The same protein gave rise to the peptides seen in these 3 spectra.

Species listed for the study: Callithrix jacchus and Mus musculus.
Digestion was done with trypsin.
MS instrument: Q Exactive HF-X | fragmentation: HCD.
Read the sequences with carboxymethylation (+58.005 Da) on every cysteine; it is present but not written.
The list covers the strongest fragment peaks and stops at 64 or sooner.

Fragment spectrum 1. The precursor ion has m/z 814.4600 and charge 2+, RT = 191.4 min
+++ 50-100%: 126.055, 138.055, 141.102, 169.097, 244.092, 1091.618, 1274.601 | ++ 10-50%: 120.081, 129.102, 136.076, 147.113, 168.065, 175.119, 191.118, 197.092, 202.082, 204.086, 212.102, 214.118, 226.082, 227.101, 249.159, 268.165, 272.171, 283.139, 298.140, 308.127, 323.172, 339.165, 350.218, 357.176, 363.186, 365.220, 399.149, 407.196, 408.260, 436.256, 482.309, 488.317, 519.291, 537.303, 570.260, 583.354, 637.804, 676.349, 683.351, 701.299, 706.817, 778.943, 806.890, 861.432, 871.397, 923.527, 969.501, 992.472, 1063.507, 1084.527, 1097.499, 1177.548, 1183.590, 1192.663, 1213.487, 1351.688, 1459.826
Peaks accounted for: 175.119 (y1 +R), 272.171 (y2 +P), 923.527 (y9), 1091.618 (y11 +PA), 1192.663 (y12 +T), 1459.826 (y15 +PGL), 778.943 (y16++ +P), 169.097 (b2 +AP), 323.172 (b4 +PG), 436.256 (b5 +L), 537.303 (b6 +T), 519.291 (b6-H2O), 141.102 (a2), 408.260 (a5), 268.165 (internal PGL), 365.220 (internal PPGL)
Sequence: APPGLTPAPASSPVLPR - very strong

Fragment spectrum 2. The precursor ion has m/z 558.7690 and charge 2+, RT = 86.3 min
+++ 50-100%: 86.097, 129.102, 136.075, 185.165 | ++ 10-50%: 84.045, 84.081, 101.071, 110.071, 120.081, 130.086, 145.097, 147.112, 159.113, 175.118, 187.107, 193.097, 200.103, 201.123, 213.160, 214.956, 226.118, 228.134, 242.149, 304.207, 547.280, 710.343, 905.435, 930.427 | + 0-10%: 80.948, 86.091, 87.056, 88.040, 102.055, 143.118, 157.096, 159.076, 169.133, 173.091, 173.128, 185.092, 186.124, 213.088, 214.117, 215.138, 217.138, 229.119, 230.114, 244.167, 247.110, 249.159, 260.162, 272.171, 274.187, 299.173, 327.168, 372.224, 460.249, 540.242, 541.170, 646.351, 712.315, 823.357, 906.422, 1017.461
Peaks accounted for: 175.118 (y1 +R), 274.187 (y2 +V), 460.249 (y4 +GE), 547.280 (y5 +S), 710.343 (y6 +Y), 930.427 (y8 +GY), 1017.461 (y9 +S), 187.107 (b2 +VS), 226.118 (b3-H2O), 159.113 (a2), 84.045 (immonium E-H2O), 102.055 (immonium E), 136.075 (immonium Y)
Sequence: VSGYYSGEVR - very strong

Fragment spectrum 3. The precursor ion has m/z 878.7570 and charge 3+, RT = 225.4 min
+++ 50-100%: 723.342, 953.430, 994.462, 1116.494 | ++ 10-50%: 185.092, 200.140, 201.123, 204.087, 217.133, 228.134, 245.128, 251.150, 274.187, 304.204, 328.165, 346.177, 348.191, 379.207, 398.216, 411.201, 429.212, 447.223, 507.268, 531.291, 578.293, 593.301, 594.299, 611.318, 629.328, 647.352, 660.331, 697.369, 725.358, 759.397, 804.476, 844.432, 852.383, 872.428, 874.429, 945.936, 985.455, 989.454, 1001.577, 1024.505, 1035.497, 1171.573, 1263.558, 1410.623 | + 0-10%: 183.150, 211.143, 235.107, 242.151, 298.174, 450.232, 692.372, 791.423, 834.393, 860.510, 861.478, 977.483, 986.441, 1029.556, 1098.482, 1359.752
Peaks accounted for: 379.207 (y3 +GFR), 507.268 (y4 +Q), 594.299 (y5 +S), 723.342 (y6 +E), 852.383 (y7 +E), 953.430 (y8 +T), 1116.494 (y9 +Y), 1263.558 (y10 +F), 1410.623 (y11 +F), 945.936 (y16++), 994.462 (y17++ +P), 201.123 (b2 +SL), 298.174 (b3 +P), 1098.482 (y9-H2O), 985.455 (y17-H2O++), 629.328 (b6-H2O), 183.150 (internal LP-CO), 211.143 (internal LP), 217.133 (internal PF-CO), 245.128 (internal PF), 328.165 (internal PFT-H2O), 346.177 (internal PFT), 447.223 (internal PFTT), 450.232 (internal PPGPT), 578.293 (internal PPGPTQ)
Sequence: SLPFTTPPGPTQFFYTEESQGFR - very strong

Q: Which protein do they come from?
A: Apical junction component 1 homolog (AJM1, F7DJU4, Callithrix jacchus).

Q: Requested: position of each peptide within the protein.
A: APPGLTPAPASSPVLPR (99-115), SLPFTTPPGPTQFFYTEESQGFR (269-291), VSGYYSGEVR (323-332).

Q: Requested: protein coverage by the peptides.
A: Residue count: 50 covered of 976 total (5%).